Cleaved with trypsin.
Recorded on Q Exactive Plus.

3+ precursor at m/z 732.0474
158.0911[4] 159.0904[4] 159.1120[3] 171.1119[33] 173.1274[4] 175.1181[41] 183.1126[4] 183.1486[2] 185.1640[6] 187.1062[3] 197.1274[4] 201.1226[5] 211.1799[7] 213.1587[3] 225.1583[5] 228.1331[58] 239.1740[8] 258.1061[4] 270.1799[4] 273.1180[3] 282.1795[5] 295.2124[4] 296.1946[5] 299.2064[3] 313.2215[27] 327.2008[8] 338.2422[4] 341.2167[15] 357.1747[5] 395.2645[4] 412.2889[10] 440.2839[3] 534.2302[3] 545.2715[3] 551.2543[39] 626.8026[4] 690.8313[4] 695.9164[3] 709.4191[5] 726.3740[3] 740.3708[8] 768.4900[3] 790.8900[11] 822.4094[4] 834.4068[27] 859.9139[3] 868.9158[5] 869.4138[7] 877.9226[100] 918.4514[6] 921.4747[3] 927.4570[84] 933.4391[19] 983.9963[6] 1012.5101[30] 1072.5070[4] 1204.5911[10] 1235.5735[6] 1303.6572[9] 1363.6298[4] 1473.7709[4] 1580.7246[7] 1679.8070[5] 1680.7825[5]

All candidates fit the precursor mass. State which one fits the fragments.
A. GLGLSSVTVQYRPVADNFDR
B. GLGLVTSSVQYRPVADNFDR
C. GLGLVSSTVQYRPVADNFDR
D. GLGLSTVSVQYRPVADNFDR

Result: C, GLGLVSSTVQYRPVADNFDR. Compare the matched b and y ions: 14 for A, 15 for B, 17 for C and 13 for D.

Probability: 99%
Assignments: {"y1": 175.1181, "y4": 551.2543, "y8": 933.4391, "y9^2": 545.2715, "y10^2": 626.8026, "y11^2": 690.8313, "y12^2": 740.3708, "y13^2": 790.8900, "y14^2": 834.4068, "y15^2": 877.9226, "y16^2": 927.4570, "y17^2": 983.9963, "y18^2": 1012.5101, "b2": 171.1119, "b3": 228.1331, "b4": 341.2167, "b5": 440.2839, "y1-NH3": 158.0911, "y2-NH3": 273.1180, "y4-NH3": 534.2302, "y9-NH3": 1072.5070, "y10-NH3": 1235.5735, "y11-NH3": 1363.6298, "y15-H2O^2": 868.9158, "y15-NH3^2": 869.4138, "y16-H2O^2": 918.4514, "a4": 313.2215, "a5": 412.2889, "parent-NH3^3": 726.3740, "internal VS-CO": 159.1120, "internal TV-CO": 173.1274, "internal TV-H2O": 183.1126, "internal LV-CO": 185.1640, "internal VS": 187.1062, "internal PV": 197.1274, "internal TV": 201.1226, "internal LV": 213.1587, "internal GLV": 270.1799}